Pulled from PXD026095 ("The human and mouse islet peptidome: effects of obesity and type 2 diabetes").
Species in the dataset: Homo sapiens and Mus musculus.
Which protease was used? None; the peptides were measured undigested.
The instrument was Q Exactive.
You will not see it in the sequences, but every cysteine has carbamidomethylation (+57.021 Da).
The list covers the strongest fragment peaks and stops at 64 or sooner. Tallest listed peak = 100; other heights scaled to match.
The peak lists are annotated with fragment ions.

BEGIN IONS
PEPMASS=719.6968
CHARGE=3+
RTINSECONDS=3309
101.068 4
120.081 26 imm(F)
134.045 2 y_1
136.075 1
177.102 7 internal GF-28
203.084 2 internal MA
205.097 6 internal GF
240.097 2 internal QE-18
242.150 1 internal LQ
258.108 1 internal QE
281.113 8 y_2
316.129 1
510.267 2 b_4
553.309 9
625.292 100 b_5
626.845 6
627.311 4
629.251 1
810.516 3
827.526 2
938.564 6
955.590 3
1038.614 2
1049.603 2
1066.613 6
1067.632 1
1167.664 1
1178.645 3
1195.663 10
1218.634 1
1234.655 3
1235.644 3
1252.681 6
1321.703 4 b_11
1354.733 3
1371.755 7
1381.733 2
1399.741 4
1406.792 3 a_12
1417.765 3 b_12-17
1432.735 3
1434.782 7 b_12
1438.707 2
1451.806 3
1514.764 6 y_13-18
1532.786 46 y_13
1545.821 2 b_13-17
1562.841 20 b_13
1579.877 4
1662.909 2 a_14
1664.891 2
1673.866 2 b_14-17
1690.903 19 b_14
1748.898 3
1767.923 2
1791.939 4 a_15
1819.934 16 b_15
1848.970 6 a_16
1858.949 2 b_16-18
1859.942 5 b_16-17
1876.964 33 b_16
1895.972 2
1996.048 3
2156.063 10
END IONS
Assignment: [-17.0265]-QLERDPRIKMALQQEGFD (99%)
Formula: C93H149N27O30S; Error: +0.1 ppm; Matched intensity: 72%; Bonds covered: 9 of 17; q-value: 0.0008; Neutral mass: 2156.069 Da; Order not shown by the fragments: Q1-R4, P6-A11